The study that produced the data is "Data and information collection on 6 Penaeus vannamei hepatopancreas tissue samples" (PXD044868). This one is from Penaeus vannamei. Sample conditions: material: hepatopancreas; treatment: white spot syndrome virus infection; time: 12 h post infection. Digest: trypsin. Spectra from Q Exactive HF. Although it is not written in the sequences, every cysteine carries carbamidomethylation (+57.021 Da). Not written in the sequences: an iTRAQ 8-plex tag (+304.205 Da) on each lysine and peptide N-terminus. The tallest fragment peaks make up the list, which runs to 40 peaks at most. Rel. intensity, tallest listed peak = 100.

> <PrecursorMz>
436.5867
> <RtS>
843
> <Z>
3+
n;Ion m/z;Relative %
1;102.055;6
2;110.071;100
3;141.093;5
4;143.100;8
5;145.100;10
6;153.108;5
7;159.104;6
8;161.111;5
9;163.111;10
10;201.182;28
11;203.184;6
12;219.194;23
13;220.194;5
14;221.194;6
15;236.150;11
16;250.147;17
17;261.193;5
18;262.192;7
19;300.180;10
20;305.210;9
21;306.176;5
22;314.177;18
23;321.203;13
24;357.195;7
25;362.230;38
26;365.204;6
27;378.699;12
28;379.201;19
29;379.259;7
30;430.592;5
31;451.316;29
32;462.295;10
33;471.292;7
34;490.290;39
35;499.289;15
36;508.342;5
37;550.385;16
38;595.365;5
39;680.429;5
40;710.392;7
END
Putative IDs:
1. GHVDSGK, probability 99%
Modifications: only the fixed ones | Elemental formula: C42[13C]14H94N16[15N]2O17 | Theoretical neutral mass: 1306.7455 Da | Error: -5.5 ppm | Bond coverage: 6 of 6 | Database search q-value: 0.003 | Precursor neutral mass: 1306.738 Da | Specificity: one end was not made by the enzyme
Interpreted peaks:
  110.071 imm H
  250.147 b2^2+
  305.210 whole tag
  357.195 b4^2+
  362.230 b1
  451.316 y1
  471.292 a2
  499.289 b2
  508.342 y2
  595.365 y3
  710.392 y4